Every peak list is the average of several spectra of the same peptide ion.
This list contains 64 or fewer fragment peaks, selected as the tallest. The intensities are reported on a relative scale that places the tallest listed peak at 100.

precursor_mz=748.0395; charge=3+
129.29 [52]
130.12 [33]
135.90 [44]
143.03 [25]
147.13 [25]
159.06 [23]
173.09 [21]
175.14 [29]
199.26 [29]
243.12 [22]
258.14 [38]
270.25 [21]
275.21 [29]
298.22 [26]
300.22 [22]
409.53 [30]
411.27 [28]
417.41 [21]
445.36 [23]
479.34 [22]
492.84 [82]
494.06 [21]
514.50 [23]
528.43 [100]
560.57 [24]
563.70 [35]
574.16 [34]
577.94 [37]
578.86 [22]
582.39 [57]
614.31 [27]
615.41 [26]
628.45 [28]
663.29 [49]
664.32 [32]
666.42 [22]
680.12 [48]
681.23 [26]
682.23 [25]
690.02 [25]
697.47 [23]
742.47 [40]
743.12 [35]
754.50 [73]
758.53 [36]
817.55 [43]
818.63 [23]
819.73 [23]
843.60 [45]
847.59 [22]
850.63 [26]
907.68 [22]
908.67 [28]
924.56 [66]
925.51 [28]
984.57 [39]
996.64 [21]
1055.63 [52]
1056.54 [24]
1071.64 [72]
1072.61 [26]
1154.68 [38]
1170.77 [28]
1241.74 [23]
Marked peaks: 147.13 y1 | 275.21 y2 | 582.39 y5 | 697.47 y6 | 754.50 y7 | 924.56 y9 | 1071.64 y10 | 1170.77 y11 | 1241.74 y12 | 690.02 y13++ | 758.53 y14++ | 843.60 y16++ | 614.31 b5 | 984.57 b18++ | 129.29 y1-H2O | 298.22 b2-NH3 | 411.27 b3-NH3 | 847.59 b7-NH3 | 1055.63 b9-NH3 | 742.47 precursor-H2O+++ | 135.90 immonium Y | 159.06 immonium W | 925.51 y9 isotope | 1056.54 b9-NH3 isotope
ID: QWLEGIHHAVFGLGDSGYQK [0.99]
Theoretical neutral mass: 2241.0967 Da | Stretches of unproven order: Q1-E4, G12-L13, S16-Y18

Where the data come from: organism=Zea mays. Precursors were fragmented using HCD. Fragment masses are of low resolution, good to about 0.5 m/z.